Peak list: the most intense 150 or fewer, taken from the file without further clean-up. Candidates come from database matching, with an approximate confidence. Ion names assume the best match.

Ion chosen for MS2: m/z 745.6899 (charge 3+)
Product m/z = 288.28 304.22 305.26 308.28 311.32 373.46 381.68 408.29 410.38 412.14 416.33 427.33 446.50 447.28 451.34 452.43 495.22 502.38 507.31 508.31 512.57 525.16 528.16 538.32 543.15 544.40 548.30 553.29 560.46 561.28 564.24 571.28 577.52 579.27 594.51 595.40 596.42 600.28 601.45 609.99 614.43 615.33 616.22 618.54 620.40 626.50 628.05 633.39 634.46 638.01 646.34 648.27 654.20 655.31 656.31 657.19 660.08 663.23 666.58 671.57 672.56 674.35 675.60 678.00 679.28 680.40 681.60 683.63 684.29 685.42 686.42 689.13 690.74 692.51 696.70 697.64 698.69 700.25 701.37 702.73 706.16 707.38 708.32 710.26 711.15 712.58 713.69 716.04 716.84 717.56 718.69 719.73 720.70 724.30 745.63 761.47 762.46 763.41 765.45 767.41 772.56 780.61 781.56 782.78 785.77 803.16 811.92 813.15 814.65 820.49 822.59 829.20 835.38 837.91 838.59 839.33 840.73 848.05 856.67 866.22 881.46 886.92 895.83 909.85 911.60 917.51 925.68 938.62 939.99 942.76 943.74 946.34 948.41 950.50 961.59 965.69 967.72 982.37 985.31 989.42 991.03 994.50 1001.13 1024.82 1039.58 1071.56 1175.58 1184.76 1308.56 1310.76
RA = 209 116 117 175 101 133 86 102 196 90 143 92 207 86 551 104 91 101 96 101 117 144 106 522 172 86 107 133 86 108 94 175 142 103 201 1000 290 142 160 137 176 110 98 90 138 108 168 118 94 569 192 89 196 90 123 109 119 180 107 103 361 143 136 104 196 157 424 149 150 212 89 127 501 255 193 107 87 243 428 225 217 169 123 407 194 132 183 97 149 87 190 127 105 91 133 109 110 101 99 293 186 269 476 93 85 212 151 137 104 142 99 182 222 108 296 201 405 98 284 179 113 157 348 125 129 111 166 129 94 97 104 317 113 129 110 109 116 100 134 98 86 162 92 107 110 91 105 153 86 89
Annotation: 451.34 y1 | 538.32 y2 | 595.40 y3 | 780.61 y5 | 638.01 y9²⁺ | 681.60 y10²⁺ | 781.56 y12²⁺ | 837.91 y13²⁺ | 895.83 y14²⁺ | 946.34 y15²⁺ | 561.28 b5 | 674.35 b6 | 761.47 b7 | 961.59 b9 | 452.43 y1+i | 596.42 y3+i
Proposed peptide: [Acetyl]-STNTDLSLSSYDEGQGSK[iTRAQ8plex] [very high, 99%]
Mods: acetylation on the N-terminus and an iTRAQ 8-plex tag on K18; Chemical formula: C85[13C]7H147N24[15N]O39; Monoisotopic mass: 2234.0493 Da; Bond coverage: 11 of 17; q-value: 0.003; Protein match: HIG1 domain family member 1A, mitochondrial (Higd1a, Q8VH49); Location: 2-19; Measured neutral mass: 2234.048 Da

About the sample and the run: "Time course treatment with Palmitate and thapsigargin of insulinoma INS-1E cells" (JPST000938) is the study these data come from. The sample comes from Rattus rattus. Recorded for this sample: material: INS-1E insulinoma cells; strain: INS-1E. Protease for the digest: trypsin. Spectra were recorded on LTQ Orbitrap Velos using CID fragmentation. Expect fragment mass errors of up to 0.5 m/z.